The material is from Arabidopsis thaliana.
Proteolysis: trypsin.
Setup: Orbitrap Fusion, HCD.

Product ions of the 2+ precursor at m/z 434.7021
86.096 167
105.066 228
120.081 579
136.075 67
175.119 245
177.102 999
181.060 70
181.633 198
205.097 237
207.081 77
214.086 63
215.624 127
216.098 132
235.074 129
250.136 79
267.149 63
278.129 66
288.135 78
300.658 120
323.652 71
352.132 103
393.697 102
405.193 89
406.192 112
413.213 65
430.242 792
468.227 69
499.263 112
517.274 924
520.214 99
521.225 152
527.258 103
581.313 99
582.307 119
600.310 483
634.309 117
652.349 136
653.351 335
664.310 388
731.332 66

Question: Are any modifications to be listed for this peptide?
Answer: Affirmative: oxidation on M3.

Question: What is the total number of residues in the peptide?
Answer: 8 residues.

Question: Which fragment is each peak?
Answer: 175.119 y1; 430.242 y4; 215.624 y4++; 517.274 y5; 664.310 y6; 406.192 y7++; 205.097 b2; 352.132 b3; 413.213 y4-NH3; 499.263 y5-H2O; 250.136 y5-H2O++; 600.310 y6-CH4SO; 323.652 y6-H2O++; 288.135 b3-CH4SO; 177.102 a2; 207.081 int(M(ox)S-CO); 235.074 int(M(ox)S); 120.081 imm F

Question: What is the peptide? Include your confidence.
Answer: GFM(ox)SPASR
Assignment confidence: 99%

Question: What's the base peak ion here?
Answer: Identity of m/z 177.102: a2 - the first 2 residues (GF), charge 1+, minus CO.

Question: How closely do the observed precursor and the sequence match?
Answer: Referenced to the computed m/z of 434.7027, the error is -1.4 ppm.